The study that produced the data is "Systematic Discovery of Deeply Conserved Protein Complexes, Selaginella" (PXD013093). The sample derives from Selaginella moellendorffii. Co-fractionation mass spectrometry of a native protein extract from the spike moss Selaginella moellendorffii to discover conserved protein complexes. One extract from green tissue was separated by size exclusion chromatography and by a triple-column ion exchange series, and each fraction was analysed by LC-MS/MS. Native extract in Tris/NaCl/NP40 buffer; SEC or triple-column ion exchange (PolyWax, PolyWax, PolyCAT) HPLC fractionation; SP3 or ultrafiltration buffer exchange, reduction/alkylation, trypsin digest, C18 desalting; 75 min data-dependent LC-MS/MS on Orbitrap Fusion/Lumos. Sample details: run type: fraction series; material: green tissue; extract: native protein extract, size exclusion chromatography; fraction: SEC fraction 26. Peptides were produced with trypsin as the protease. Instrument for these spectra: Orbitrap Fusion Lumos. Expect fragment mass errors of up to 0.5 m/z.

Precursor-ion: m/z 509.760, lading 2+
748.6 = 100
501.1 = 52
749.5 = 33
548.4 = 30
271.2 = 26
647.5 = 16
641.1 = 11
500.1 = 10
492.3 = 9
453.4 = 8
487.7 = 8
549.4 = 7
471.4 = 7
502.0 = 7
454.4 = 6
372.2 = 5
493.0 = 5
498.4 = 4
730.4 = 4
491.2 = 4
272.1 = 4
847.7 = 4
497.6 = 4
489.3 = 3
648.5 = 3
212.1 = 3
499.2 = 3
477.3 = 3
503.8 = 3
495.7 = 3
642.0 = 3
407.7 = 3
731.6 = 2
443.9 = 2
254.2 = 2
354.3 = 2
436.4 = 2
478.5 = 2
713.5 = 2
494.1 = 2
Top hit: NGVTVGTEGGK (high)
Formula: C41H71N13O17; Explained intensity: 71%; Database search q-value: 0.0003; Measured neutral mass: 1017.505 Da; Order not fixed by the main ion series: N1-G2, G6-K11
Fragment annotation: b3-NH3 (254.2) | b3 (271.2) | b4-H2O (354.3) | b5-H2O (453.4) | b5 (471.4) | prec-H2O^2 (501.1) | y6 (548.4) | y6 isotope (549.4) | y7 (647.5) | y7 isotope (648.5) | y8 (748.6) | y8 isotope (749.5) | y9 (847.7)